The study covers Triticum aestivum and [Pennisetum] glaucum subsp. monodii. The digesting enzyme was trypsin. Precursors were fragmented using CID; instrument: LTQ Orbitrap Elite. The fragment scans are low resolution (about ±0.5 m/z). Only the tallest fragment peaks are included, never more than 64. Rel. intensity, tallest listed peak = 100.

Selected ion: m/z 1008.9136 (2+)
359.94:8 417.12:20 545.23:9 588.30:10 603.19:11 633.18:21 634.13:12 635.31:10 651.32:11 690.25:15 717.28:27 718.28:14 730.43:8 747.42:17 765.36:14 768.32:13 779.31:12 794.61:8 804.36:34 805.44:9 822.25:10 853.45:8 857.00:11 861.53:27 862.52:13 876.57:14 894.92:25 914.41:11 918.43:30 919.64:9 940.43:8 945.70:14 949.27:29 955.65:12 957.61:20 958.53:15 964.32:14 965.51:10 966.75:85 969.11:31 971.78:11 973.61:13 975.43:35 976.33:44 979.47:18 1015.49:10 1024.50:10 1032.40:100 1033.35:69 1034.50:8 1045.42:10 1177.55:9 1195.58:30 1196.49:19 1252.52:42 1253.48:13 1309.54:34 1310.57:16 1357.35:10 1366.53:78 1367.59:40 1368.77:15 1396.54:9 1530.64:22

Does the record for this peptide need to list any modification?
No, nothing to report.

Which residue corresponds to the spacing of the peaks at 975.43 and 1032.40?
Delta = 56.97; match: glycine (G) (residue mass 57.02).

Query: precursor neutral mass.
Mass (neutral) 2015.813 Da, computed as (m/z − 1.00728) × 2.

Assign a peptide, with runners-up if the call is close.
GGDGSGGYGGGYGGGGSGGWGGQR
Probability: 0.99

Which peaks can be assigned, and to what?
- y4, 417.12
- y5, 603.19
- y7, 717.28
- y8, 804.36
- y10, 918.43
- y11, 975.43
- y12, 1032.40
- y13, 1195.58
- y14, 1252.52
- y15, 1309.54
- y16, 1366.53
- b8, 651.32
- b11, 822.25
- b18, 1357.35
- b8-H2O, 633.18
- b9-H2O, 690.25
- b19-H2O, 1396.54
- b10 or y17^2, 765.36
- y7 isotope, 718.28
- y8 isotope, 805.44
- y12 isotope, 1033.35
- y13 isotope, 1196.49
- y14 isotope, 1253.48
- y15 isotope, 1310.57
- y16 isotope, 1367.59

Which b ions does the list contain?
b8, b11 and b18.